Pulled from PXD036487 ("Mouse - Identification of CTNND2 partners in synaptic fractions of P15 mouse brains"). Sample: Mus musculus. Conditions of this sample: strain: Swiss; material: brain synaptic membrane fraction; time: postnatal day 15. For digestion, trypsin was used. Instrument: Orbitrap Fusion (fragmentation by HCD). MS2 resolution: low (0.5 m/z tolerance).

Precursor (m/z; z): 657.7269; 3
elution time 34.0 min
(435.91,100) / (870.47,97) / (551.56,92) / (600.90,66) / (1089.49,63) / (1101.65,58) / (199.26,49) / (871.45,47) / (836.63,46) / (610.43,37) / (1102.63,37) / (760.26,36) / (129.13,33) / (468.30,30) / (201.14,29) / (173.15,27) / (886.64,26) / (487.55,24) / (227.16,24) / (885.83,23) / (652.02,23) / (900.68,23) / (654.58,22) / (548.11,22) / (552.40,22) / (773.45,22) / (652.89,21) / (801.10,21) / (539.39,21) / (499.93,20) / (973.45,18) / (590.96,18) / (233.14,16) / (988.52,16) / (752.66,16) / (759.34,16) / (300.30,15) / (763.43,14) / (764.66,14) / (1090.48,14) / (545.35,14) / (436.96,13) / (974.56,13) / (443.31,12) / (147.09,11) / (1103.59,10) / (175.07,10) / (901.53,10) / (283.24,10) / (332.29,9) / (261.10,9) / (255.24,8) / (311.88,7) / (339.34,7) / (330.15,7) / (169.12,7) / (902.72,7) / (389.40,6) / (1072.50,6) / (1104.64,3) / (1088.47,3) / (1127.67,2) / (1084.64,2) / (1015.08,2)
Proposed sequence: SLVAHRVPLKPYAAPVPR [99%]
Mods: none
Formula: C92H151N27O21
Matched intensity: 57%
Bonds covered: 11 of 17
From protein: Misshapen-like kinase 1 (Mink1, Q9JM52)
Residues: 583-600
Neutral mass: 1970.159 Da
Residues the ladder does not order: S1-L2, A4-R6, P8-L9, P15-P17
Peak assignments:
- y1+, 175.07
- y4+, 468.30
- y5+, 539.39
- y6+, 610.43
- y7+, 773.45
- y8+, 870.47
- y8++, 435.91
- y9++, 499.93
- y12++, 654.58
- y15++, 836.63
- b2+, 201.14
- b3+, 300.30
- b7+, 763.43
- b9+, 973.45
- b9++, 487.55
- b10+, 1101.65
- b10++, 551.56
- b14++, 752.66
- b10-NH3+, 1084.64
- a2+, 173.15
- b11-H2O++ or y16+++, 590.96
- y14++ or b15++, 801.10
- parent-H2O+++, 652.02
- y8+ isotope, 871.45
- b9+ isotope, 974.56
- b10+ isotope, 1102.63